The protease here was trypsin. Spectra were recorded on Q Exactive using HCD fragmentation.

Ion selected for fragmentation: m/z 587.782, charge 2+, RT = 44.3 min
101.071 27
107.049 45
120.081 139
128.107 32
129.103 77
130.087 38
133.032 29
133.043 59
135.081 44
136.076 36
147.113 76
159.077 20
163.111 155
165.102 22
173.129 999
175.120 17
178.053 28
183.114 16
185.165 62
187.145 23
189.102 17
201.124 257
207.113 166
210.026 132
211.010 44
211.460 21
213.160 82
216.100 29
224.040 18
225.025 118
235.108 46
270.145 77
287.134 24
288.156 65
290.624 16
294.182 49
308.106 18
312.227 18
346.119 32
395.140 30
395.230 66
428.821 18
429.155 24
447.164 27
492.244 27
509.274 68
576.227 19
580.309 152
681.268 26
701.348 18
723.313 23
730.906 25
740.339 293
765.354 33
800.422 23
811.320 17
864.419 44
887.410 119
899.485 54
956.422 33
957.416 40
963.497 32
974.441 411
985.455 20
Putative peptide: SLSFC(cam)ANTFK
Confidence: very high, 99%
Mods: carbamidomethylation on C5; Monoisotopic mass: 1173.5488 Da; Explained intensity: 72%; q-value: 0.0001; Residues the ladder does not order: S1-L2
Peak labels:
101.071 27 unknown
107.049 45 unknown
120.081 139 F immonium
128.107 32 unknown
129.103 77 y1-H2O
130.087 38 y1-NH3
133.032 29 unknown
133.043 59 C(cam) immonium
135.081 44 unknown
136.076 36 unknown
147.113 76 y1
159.077 20 unknown
163.111 155 unknown
165.102 22 unknown
173.129 999 a2
175.120 17 unknown
178.053 28 unknown
183.114 16 b2-H2O
185.165 62 unknown
187.145 23 unknown
189.102 17 unknown
201.124 257 b2
207.113 166 internal SF-CO
210.026 132 unknown
211.010 44 unknown
211.460 21 unknown
213.160 82 unknown
216.100 29 internal NT
224.040 18 unknown
225.025 118 unknown
235.108 46 internal SF
270.145 77 b3-H2O
287.134 24 internal ANT
288.156 65 b3
290.624 16 unknown
294.182 49 y2
308.106 18 internal FC(cam)
312.227 18 unknown
346.119 32 internal C(cam)AN
395.140 30 internal SFC(cam)
395.230 66 y3
428.821 18 unknown
429.155 24 unknown
447.164 27 internal C(cam)ANT
492.244 27 y4-NH3
509.274 68 y4
576.227 19 unknown
580.309 152 y5
681.268 26 unknown
701.348 18 unknown
723.313 23 y6-NH3
730.906 25 unknown
740.339 293 y6
765.354 33 unknown
800.422 23 unknown
811.320 17 unknown
864.419 44 unknown
887.410 119 y7
899.485 54 unknown
956.422 33 y8-H2O
957.416 40 y8-NH3
963.497 32 unknown
974.441 411 y8
985.455 20 unknown